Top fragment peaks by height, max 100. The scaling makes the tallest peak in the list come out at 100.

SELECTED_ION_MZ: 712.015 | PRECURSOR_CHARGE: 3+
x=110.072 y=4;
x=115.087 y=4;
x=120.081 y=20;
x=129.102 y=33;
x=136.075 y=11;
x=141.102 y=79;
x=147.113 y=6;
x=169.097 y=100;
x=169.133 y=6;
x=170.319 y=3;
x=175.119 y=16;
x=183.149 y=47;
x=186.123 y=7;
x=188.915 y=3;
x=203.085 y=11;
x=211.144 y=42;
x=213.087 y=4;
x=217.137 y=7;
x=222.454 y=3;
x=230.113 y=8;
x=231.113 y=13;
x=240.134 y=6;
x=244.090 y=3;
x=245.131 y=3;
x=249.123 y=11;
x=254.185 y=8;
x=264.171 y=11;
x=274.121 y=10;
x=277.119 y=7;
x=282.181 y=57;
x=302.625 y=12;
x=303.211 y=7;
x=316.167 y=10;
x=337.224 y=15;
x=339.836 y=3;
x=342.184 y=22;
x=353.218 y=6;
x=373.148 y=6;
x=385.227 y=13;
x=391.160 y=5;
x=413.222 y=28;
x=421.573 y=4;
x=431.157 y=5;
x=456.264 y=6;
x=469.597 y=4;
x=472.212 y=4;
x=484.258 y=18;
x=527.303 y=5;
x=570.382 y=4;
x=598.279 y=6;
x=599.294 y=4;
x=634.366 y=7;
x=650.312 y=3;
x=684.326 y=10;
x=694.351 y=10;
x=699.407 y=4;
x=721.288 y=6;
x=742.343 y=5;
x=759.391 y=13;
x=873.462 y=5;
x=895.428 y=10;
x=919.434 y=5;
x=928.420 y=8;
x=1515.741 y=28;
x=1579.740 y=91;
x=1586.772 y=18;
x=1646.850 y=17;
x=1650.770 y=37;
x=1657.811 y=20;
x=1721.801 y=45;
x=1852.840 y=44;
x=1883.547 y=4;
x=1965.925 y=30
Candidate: APLMAAPDW[Dioxidation]EEKEM[Oxidation]ALRK
Assignment confidence: 85%
Also possible: anything else (confidence 15%)
Modifications: dioxidation on W9 and oxidation on M14; Elemental formula: C92H148N24O30S2; Monoisotopic mass: 2133.0235 Da; Matched intensity: 75%; Bonds covered: 9 of 17; Protein: Uncharacterized protein (LOC100827723, I1IQE0); Neutral mass: 2133.023 Da; Residues whose order the peaks leave open: A1-P2, P7-D8, W9-E13, M14-L16
Matched peaks:
129.102 → y1-H2O+
141.102 → a2+
147.113 → y1+
169.097 → b2+
183.149 → internal PL-CO
203.085 → internal MA
211.144 → internal PL
213.087 → internal PD
217.137 → internal LM-CO
240.134 → internal AAP
245.131 → internal LM
254.185 → a3+
264.171 → b3-H2O+
274.121 → internal MAA
282.181 → b3+
303.211 → y2+
316.167 → internal LMA
342.184 → internal PLM
385.227 → a4+
413.222 → b4+
456.264 → a5+
484.258 → b5+
634.366 → y5+
684.326 → y10++
699.407 → y6-CH4SO+
1515.741 → y12-CH4SO+
1579.740 → y12+
1586.772 → y13-CH4SO+
1650.770 → y13+
1657.811 → y14-CH4SO+
1721.801 → y14+
1852.840 → y15+
1965.925 → y16+

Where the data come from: The sample material stems from Brachypodium distachyon. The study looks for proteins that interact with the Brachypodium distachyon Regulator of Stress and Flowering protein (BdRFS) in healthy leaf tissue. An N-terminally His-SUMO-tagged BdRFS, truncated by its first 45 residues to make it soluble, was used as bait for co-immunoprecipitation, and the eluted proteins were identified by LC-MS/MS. Conditions of this sample: material: leaf; health: healthy; extract: co-immunoprecipitation eluate, in-gel trypsin digest. The digesting enzyme was trypsin. Instrument for these spectra: Q Exactive HF. Charge deconvolution was applied to those fragments whose charge was readable.